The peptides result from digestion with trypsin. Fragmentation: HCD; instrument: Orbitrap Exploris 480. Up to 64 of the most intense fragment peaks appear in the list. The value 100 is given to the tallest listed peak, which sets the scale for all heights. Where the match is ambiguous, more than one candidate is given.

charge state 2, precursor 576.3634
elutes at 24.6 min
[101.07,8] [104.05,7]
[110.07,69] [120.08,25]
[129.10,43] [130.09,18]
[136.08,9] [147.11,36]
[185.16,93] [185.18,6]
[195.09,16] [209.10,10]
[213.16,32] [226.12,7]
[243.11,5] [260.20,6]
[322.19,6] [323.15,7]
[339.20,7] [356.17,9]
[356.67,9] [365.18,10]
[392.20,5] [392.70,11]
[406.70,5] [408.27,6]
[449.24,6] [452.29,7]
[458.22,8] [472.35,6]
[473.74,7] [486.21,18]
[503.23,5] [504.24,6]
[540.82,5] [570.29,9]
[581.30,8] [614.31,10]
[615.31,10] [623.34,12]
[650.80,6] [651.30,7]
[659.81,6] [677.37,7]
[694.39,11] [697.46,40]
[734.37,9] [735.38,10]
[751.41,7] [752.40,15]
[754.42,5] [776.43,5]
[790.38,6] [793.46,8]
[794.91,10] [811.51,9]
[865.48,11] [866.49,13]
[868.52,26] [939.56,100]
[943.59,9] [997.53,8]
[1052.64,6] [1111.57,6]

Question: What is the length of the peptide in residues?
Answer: The peptide has 11 residues.

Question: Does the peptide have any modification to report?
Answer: None to report.

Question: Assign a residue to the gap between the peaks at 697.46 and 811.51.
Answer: A residue mass of 114.04, that of asparagine (N), matches the observed gap of 114.05.

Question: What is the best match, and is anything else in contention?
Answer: VIAGNPQLLVK - confident, 99%

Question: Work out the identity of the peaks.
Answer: y1 at 147.11, y4 at 472.35, y6 at 697.46, y7 at 811.51, y8 at 868.52, y9 at 939.56, y10 at 1052.64, b2 at 213.16, b8 at 793.46, y1-H2O at 129.10, y1-NH3 at 130.09, b8-NH3 at 776.43, a2 at 185.16, internal PQ at 226.12, internal AGN at 243.11, internal PQL at 339.20, internal PQLL at 452.29, Q immonium at 101.07
Likely co-fragmented peptide: HGAGYKNMLQSEFIK, 3+, precursor 574.96. Ions: b2 at 195.09, y2 at 260.20, b4 at 323.15, b5 at 486.21, b6 at 614.31, y5 at 623.34